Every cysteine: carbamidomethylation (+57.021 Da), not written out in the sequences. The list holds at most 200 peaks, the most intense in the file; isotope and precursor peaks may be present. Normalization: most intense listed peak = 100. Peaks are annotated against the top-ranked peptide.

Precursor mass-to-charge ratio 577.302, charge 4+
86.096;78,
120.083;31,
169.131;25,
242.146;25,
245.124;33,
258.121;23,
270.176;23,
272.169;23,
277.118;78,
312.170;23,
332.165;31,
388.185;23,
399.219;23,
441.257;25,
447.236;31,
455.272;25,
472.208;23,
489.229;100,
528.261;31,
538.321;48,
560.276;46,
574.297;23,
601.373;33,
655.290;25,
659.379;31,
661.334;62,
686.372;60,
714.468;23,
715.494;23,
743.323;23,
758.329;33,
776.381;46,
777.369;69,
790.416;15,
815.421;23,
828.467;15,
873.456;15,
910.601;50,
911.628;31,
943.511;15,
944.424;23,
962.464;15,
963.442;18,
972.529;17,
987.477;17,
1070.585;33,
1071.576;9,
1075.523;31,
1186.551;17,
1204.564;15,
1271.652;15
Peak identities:
ion	m/z
imm. L/I	86.096
imm. F	120.083
y(4)++	245.124
b(2)	277.118
y(4)-NH3	472.208
y(5)	560.276
b(6)	659.379
y(6)	661.334
y(7)-H2O	758.329
y(14)-H2O++	815.421
y(8)-H2O	944.424
b(9)-H2O	972.529
y(9)	1075.523
y(10)-NH3	1186.551
Peptide: FEVLGIPFSLQLWDTAGQER
Estimated confidence: 0.90
Runners-up: none found
Mods: none
Formula: C107H160N26O31
Theoretical neutral mass: 2305.1743 Da
Share of listed intensity explained: 33%
Backbone bonds with an ion: 6 of 19
Species: Homo sapiens
Stretches of unproven order: F1-E2, V3-I6, P7-Q11, L12-D14, G17-R20

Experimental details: The biological source of the sample is Homo sapiens. Conditions of this sample: material: induced pluripotent stem cells; strain: 32R1-P32. The sample was digested using trypsin. Mass spectrometer used: TripleTOF 5600.